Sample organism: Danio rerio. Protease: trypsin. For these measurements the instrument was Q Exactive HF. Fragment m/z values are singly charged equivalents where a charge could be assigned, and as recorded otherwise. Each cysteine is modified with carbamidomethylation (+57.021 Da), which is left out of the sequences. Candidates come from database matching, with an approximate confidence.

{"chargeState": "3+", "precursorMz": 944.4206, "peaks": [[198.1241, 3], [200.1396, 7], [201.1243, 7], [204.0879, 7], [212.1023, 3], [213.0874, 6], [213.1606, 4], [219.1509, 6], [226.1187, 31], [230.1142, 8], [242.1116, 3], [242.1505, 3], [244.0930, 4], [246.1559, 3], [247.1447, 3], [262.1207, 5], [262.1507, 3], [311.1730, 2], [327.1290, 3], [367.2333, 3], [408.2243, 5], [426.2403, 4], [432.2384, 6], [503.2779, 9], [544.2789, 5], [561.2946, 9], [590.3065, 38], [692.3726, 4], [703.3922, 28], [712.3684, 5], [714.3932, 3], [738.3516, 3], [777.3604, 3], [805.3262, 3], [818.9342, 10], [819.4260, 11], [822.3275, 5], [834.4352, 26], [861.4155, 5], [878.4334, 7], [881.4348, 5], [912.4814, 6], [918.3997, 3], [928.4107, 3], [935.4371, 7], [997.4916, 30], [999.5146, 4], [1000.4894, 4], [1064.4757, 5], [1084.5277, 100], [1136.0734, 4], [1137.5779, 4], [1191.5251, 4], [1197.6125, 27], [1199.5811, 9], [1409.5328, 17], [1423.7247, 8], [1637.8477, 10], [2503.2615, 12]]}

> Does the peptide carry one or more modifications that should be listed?
None to report.

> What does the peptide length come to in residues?
A total of 24 residues.

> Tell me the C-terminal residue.
It is arginine (R).

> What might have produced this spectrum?
- TQTDFNDLEDDDPQISYMISAWAR, probability 0.99

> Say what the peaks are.
198.1241: PQ-CO internal, 201.1243: IS internal, 212.1023: b2-H2O, 213.0874: b2-NH3, 226.1187: PQ internal, 230.1142: b2, 242.1505: QI internal, 246.1559: y2, 262.1207: FN internal, 432.2384: y3, 503.2779: y4, 590.3065: y5, 703.3922: y6, 822.3275: b7, 834.4352: y7, 918.3997: b8-NH3, 997.4916: y8, 1084.5277: y9, 1197.6125: y10, 1409.5328: b12

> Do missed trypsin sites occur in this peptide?
Zero missed sites.